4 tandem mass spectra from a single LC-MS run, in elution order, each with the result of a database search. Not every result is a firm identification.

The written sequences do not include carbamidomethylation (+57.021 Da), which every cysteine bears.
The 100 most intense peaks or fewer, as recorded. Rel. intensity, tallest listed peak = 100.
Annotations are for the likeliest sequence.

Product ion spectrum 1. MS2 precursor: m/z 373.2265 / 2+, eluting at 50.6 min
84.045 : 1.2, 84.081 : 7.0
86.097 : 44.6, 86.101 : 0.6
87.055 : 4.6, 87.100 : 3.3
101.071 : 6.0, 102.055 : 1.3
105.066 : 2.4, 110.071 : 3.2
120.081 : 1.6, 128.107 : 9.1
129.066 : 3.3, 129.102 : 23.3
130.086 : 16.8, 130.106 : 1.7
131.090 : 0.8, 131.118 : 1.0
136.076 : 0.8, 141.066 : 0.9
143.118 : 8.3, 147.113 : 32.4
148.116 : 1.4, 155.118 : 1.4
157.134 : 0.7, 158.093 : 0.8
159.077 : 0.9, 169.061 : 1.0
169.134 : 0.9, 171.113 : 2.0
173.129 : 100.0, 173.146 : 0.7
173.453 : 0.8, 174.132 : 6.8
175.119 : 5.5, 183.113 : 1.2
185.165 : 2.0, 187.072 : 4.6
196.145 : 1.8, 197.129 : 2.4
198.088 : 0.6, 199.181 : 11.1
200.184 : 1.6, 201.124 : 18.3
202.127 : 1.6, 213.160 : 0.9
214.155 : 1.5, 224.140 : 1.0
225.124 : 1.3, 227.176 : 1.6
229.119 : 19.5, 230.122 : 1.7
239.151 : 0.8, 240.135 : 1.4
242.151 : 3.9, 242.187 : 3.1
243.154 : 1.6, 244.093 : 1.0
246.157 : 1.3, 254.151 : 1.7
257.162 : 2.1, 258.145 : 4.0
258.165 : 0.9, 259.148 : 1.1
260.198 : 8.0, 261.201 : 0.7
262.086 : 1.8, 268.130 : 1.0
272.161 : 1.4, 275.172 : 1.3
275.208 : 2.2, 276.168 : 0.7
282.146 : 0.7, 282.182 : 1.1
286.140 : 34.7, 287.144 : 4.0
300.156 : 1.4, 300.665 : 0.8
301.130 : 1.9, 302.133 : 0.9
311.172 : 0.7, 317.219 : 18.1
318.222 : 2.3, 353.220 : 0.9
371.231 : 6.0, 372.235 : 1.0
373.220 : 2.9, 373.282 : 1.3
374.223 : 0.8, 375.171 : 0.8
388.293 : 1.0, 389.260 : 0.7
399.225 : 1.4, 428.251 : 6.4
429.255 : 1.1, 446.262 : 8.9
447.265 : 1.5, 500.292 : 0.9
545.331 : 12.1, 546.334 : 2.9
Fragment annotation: 173.13 a(2), 86.10 Imm-L/I, 286.14 internal VEG, 147.11 y(1), 129.10 y(1)-H2O, 229.12 internal VE, 201.12 b(2), 317.22 y(3), 130.09 y(1)-NH3, 545.33 y(5), 446.26 y(4), 143.12 internal GI-CO, 260.20 y(2), 84.08 Imm-K-NH3, 174.13 a(2) 13C, 428.25 y(4)-H2O, 187.07 internal EG, 287.14 internal VEG 13C, 87.10 Imm-L/I 13C, 242.19 y(2)-H2O, 546.33 y(5) 13C, 318.22 y(3) 13C, 171.11 internal GI, 185.17 internal IV-CO, 230.12 internal VE 13C, 130.11 y(1)-H2O 13C, 202.13 b(2) 13C, 447.27 y(4) 13C, 148.12 y(1) 13C, 300.16 internal EGI, 399.23 internal IVEG, 102.06 Imm-E, 84.05 Imm-E-H2O, 183.11 b(2)-H2O, 282.18 b(3)-H2O, 429.26 y(4)-H2O 13C, 268.13 internal VEG-H2O, 169.06 internal EG-H2O, 213.16 internal IV, 159.08 internal EG-CO, 131.09 y(1)-NH3 13C, 282.15 internal EGI-H2O, 261.20 y(2) 13C
Peptide: SIVEGIK (almost certain, 99%)
PTMs: none
Calculated mass: 744.4382 Da

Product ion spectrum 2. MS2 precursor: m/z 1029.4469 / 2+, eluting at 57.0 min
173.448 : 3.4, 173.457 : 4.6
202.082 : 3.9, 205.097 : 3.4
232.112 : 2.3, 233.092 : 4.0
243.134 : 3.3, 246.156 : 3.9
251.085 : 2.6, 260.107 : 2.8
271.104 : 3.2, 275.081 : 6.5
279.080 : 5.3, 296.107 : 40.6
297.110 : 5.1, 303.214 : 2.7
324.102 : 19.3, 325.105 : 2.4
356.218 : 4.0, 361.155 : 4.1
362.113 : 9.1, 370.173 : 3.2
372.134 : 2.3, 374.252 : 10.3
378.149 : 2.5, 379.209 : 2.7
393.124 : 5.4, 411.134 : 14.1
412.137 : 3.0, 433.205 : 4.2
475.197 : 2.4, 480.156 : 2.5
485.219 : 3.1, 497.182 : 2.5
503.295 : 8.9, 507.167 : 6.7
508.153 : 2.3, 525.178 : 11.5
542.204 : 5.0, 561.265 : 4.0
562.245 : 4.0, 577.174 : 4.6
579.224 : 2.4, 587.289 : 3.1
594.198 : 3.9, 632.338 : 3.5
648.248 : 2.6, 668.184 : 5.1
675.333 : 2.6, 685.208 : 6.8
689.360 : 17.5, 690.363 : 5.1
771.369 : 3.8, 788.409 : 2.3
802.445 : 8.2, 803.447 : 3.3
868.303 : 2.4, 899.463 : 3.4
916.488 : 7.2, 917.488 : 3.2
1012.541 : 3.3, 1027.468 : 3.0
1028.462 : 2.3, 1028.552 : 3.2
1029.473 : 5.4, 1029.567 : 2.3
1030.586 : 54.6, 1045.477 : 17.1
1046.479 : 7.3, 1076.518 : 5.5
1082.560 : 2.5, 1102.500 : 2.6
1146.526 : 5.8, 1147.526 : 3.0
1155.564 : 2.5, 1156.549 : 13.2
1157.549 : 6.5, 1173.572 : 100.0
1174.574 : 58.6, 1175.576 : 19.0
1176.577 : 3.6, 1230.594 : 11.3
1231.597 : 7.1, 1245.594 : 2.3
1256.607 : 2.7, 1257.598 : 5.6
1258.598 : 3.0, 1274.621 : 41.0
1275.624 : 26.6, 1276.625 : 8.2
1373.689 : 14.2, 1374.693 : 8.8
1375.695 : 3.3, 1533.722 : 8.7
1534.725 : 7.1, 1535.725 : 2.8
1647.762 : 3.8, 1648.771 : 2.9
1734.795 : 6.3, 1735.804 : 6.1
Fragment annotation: 1173.57 y(10), 1174.57 y(10) 13C, 1274.62 y(11), 296.11 a(2), 1275.62 y(11) 13C, 324.10 b(2), 1175.58 y(10) 13C2, 689.36 y(6), 1373.69 y(12), 411.13 b(3), 1156.55 y(10)-NH3, 525.18 b(4), 374.25 y(3), 362.11 internal SNC, 503.30 y(4), 1374.69 y(12) 13C, 1533.72 y(13), 802.45 y(7), 1276.63 y(11) 13C2, 916.49 y(8), 1534.73 y(13) 13C, 685.21 b(5), 507.17 b(4)-H2O, 1157.55 y(10)-NH3 13C, 275.08 internal NC, 1734.80 y(15), 1735.80 y(15) 13C, 1257.60 y(11)-NH3, 1076.52 y(9), 393.12 b(3)-H2O, 690.36 y(6) 13C, 297.11 a(2) 13C, 668.18 b(5)-NH3, 361.16 internal CVT, 202.08 internal SN, 1647.76 y(14), 1176.58 y(10) 13C3, 632.34 y(5), 899.46 y(8)-NH3, 1375.70 y(12) 13C2, 803.45 y(7) 13C, 917.49 y(8) 13C, 485.22 internal PCNL, 587.29 y(10)^2+, 412.14 b(3) 13C, 1258.60 y(11)-NH3 13C, 1648.77 y(14) 13C, 1535.73 y(13) 13C2, 260.11 internal CV, 1256.61 y(11)-H2O, 303.21 y(2), 497.18 a(4), 1155.56 y(10)-H2O, 868.30 b(7)-NH3, 325.11 b(2) 13C, 475.20 internal NCVT, 508.15 b(4)-NH3, 372.13 internal PCN, 232.11 internal CV-CO
Peptide: CYSNCVTPCNLGEEARK (almost certain, 99%)
PTMs: only the fixed ones
Calculated mass: 2056.8765 Da

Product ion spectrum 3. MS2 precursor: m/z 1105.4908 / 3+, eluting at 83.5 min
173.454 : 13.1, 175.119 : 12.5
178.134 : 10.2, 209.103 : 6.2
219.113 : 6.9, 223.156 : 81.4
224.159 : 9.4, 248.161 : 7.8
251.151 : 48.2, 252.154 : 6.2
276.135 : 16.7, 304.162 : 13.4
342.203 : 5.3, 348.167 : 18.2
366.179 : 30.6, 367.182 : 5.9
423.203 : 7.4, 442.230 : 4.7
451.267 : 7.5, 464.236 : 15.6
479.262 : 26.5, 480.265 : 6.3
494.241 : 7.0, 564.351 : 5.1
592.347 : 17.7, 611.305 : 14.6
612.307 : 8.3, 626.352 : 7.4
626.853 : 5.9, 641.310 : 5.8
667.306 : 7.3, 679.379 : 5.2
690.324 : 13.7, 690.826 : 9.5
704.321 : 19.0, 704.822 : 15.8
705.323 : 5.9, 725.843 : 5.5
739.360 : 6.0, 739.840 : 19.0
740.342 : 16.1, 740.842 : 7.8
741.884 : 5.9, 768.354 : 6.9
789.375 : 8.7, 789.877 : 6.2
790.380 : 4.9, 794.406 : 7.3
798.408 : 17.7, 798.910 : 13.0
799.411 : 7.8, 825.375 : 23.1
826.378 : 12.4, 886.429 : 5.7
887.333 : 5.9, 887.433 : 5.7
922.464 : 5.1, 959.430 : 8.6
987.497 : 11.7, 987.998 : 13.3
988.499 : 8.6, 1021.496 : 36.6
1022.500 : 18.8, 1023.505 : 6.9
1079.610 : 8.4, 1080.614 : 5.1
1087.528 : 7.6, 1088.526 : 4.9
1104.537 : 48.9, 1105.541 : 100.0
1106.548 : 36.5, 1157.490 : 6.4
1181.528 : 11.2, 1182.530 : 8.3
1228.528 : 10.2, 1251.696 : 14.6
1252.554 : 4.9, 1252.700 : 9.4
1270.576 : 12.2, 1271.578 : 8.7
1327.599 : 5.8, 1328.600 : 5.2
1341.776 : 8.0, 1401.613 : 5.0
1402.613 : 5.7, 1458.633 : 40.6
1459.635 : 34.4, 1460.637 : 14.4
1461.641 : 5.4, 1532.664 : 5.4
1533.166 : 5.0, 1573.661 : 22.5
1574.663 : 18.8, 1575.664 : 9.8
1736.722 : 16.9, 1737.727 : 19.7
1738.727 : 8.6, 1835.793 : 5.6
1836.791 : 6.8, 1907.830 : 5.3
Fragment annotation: -
Peptide: not identified
Some peaks fit a peptide that may have been co-isolated: HIDLLSDQTSCHAVYDGGYCPVGTSFEER, 3+, precursor 1105.16. Ions: 175.12 y(1), 251.15 b(2), 304.16 y(2), 366.18 b(3), 479.26 b(4), 592.35 b(5), 667.31 y(5), 679.38 b(6), 768.35 y(6), 794.41 b(7), 825.38 y(7), 922.46 b(8), 1021.50 y(9), 1023.51 b(9), 1181.53 y(10), 1270.58 b(11), 1401.61 y(12), 1458.63 y(13), 1573.66 y(14), 1736.72 y(15), 1835.79 y(16)

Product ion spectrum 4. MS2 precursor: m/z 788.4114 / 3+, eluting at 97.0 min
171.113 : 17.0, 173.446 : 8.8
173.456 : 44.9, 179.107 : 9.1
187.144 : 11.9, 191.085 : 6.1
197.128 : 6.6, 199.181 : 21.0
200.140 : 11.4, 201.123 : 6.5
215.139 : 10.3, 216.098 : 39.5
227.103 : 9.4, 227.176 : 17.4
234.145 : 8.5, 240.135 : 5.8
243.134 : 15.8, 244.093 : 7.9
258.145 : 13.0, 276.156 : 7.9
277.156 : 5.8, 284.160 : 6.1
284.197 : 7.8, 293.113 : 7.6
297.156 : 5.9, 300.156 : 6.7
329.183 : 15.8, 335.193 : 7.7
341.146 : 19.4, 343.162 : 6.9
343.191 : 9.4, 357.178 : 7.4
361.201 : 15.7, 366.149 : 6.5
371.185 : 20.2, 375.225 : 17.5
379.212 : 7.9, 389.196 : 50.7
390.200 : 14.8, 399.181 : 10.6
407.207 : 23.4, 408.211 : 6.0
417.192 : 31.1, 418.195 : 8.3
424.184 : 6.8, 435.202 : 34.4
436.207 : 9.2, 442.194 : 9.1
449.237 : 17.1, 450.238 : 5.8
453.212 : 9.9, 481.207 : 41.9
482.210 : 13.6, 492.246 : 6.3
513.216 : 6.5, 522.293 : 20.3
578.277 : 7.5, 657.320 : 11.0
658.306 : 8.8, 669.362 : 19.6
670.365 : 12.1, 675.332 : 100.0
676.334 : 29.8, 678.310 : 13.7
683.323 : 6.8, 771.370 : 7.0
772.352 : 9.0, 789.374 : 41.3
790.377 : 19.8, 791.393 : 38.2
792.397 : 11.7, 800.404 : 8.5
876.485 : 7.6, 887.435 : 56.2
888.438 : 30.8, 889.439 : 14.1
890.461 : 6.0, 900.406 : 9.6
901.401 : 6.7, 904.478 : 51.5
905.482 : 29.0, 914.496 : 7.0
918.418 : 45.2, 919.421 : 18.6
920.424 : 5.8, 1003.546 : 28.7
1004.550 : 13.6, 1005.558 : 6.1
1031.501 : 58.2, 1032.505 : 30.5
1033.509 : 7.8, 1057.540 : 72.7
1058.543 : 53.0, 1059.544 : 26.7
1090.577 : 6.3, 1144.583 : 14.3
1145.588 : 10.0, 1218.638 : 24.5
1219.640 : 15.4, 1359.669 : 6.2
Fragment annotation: -
Peptide: none found
Some peaks fit a peptide that may have been co-isolated: AKYEGELLVSQIIENPENTSK, 3+, precursor 788.08. Ions: 200.14 b(2), 234.15 y(2), 335.19 y(3), 449.24 y(4), 492.25 b(4), 578.28 y(5), 675.33 y(6), 678.31 b(6), 789.37 y(7), 791.39 b(7), 904.48 b(8), 918.42 y(8), 1003.55 b(9), 1031.50 y(9), 1090.58 b(10), 1144.58 y(10), 1218.64 b(11), 1359.67 y(12)

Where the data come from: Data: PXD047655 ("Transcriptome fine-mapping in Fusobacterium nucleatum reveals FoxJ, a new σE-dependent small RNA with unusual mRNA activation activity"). The analysed material came from Fusobacterium nucleatum subsp. nucleatum ATCC 23726. Recorded for this sample: strain: ATCC 23726; material: cells; genome: NZ_CP028109.1. Proteins were digested with trypsin. Acquisition details: instrument Orbitrap Fusion, fragmentation HCD.